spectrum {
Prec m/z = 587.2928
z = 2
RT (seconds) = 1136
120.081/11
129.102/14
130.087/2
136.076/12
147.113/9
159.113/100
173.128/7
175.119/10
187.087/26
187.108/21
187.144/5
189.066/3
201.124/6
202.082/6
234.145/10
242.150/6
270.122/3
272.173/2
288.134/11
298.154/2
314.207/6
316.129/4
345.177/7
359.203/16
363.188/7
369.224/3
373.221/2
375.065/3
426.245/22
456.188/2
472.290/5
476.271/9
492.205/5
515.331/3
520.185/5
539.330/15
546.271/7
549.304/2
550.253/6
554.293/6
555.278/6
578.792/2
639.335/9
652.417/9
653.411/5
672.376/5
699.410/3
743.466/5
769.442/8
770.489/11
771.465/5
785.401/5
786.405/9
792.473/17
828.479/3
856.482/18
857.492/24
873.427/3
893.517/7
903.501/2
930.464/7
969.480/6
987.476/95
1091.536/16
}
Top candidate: SVGGSFYLQ(+0.98)SK
Probability correct: 99%
Mods: deamidation on Q9
Monoisotopic mass: 1172.5714 Da
Mass error: -0.3 ppm
Intensity explained: 49%
Bonds covered: 9 of 10
Precursor neutral mass: 1172.571 Da
Identified fragments: {"147.11": "y1", "234.15": "y2", "363.19": "y3", "476.27": "y4", "639.34": "y5", "786.41": "y6", "873.43": "y7", "930.46": "y8", "987.48": "y9", "187.11": "b2", "129.10": "y1-H2O", "130.09": "y1-NH3", "345.18": "y3-H2O", "159.11": "a2", "202.08": "int. GGS", "120.08": "immonium F", "136.08": "immonium Y"}

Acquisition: Taxon: Homo sapiens. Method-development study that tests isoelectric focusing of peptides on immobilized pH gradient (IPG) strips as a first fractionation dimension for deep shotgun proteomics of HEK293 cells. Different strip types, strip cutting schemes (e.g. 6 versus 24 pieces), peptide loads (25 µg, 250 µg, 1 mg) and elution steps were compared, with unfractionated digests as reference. Recorded for this sample: run type: fraction series; strain: HEK293; material: cells; fraction: 19. Protease for the digest: trypsin. Ions fragmented via HCD.